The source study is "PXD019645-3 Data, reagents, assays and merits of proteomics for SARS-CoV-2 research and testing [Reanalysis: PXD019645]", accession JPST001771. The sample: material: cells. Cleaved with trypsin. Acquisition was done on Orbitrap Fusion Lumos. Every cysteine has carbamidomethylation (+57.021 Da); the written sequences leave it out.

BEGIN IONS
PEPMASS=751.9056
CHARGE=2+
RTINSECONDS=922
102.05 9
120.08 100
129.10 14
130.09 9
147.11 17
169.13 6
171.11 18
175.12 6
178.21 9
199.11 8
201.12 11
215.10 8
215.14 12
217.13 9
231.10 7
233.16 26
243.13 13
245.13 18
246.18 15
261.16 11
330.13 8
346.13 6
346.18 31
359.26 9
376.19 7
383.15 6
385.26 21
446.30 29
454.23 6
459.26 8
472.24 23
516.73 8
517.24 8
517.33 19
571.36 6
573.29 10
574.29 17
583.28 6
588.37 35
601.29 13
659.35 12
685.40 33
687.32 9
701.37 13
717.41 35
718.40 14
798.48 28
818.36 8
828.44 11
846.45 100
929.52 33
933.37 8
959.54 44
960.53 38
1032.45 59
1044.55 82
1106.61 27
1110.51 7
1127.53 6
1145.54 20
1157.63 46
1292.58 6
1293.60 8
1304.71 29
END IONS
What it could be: {"TPFIDMINSVPLR": "high, 99%"}
Mods: none
Formula: C68H111N17O19S
Calculated mass: 1501.7963 Da
Precursor mass error: +0.2 ppm
Matched intensity: 37%
Precursor neutral mass: 1501.797 Da
Matched peaks: immonium F 120.08, a2 171.11, y1 175.12, b2 199.11, b3 346.18, int(FID) 376.19, y3 385.26, b4 459.26, b5 574.29, y6 685.40, b6-H2O 687.32, y7 798.48, y8 929.52, y9 1044.55, y10 1157.63, y11 1304.71